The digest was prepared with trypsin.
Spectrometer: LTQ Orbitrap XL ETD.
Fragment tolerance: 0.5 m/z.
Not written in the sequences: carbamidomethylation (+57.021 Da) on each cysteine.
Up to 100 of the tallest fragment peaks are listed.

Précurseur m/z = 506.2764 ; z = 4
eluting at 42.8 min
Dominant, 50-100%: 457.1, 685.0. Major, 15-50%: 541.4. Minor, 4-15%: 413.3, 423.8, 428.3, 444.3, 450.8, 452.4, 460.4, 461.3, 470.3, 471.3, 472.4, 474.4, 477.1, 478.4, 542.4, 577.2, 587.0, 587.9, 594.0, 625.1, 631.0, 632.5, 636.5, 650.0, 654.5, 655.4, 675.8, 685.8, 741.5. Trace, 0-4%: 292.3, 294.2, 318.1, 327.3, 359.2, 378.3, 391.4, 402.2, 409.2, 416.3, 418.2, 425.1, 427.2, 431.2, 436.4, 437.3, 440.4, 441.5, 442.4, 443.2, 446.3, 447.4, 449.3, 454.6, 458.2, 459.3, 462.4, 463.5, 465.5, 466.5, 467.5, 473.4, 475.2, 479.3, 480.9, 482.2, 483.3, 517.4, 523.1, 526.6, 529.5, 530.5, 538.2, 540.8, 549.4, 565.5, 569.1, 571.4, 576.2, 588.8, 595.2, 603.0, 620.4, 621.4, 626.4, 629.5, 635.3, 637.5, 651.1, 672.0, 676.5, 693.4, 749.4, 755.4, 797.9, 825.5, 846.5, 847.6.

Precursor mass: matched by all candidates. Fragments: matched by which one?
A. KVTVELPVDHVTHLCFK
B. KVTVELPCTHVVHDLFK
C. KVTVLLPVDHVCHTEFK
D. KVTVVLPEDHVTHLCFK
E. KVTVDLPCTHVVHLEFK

The answer is C. b and y ions with a match: 12 for A, 9 for B, 22 for C, 12 for D and 15 for E.

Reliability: confident
Ion assignments:
mz,ion
685.0,y11++
457.1,y11+++
541.4,b5
654.5,b6
636.5,y10++ or b6-H2O
542.4,b5 M+1
428.3,b4
655.4,b6 M+1
294.2,y2